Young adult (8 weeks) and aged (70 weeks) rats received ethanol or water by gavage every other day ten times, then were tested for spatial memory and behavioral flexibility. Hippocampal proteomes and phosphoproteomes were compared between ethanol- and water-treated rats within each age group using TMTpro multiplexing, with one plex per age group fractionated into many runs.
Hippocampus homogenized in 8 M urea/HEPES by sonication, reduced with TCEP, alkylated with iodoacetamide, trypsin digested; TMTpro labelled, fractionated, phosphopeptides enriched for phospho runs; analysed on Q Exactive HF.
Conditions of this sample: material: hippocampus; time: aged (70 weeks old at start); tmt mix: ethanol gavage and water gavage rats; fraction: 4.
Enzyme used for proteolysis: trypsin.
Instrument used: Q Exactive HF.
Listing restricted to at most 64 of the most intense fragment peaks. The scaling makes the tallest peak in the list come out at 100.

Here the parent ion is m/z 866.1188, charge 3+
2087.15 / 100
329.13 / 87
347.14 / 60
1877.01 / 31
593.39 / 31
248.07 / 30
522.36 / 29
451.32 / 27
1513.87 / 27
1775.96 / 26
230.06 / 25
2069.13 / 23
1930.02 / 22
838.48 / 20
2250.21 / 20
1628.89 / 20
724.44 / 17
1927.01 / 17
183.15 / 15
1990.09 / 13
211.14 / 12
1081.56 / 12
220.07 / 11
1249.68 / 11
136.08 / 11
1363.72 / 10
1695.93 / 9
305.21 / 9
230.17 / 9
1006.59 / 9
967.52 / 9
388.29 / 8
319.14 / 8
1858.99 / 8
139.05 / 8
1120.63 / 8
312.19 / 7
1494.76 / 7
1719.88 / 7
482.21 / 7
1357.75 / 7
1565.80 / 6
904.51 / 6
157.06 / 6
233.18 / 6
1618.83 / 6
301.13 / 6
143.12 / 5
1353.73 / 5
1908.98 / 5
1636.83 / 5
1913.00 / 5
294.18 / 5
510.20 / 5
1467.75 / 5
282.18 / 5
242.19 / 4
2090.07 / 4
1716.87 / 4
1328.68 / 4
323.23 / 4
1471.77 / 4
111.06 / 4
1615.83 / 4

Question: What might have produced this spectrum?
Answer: {"C[+57.0215]SVYPLTFDK[+304.2071]NENMAAK[+304.2071]": "99%"}

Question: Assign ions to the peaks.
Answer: y1 (451.32), y2 (522.36), y3 (593.39), y4 (724.44), y5 (838.48), y6 (967.52), y7 (1081.56), y8 (1513.87), y9 (1628.89), y10 (1775.96), y11 (1877.01), y12 (1990.09), y13 (2087.15), y14 (2250.21), b2 (248.07), b3 (347.14), b4 (510.20), y11-H2O (1858.99), y13-H2O (2069.13), b2-H2O (230.06), b3-H2O (329.13), a2 (220.07), a3 (319.14), a4 (482.21), PL-CO internal (183.15), PL internal (211.14), PLT-H2O internal (294.18), PLT internal (312.19), PLTFDK[+304.2071] internal (1006.59), Imm-Y (136.08), tag ion (305.21)